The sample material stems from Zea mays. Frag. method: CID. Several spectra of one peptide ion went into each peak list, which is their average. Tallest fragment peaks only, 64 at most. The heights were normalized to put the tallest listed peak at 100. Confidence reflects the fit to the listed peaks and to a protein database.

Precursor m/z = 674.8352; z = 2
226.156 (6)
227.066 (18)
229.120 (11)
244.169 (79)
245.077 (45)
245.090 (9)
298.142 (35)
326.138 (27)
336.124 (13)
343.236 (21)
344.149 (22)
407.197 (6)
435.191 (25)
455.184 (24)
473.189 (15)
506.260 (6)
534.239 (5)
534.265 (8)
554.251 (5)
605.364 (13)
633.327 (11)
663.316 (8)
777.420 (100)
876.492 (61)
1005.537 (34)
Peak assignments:
  244.169 y2
  343.236 y3
  605.364 y5
  777.420 y7
  876.492 y8
  1005.537 y9
  245.077 b2
  344.149 b3
  473.189 b4
  226.156 y2-H2O
  227.066 b2-H2O
  326.138 b3-H2O
  455.184 b4-H2O
  554.251 b5-H2O
  229.120 internal-VE
  336.124 internal-GDY
  435.191 internal-VGDY
Sequences that fit:
1. EDVEVGDYVVPK (high, 99%)
Modifications: none | Formula: C60H93N13O22 | Bonds covered: 7 of 11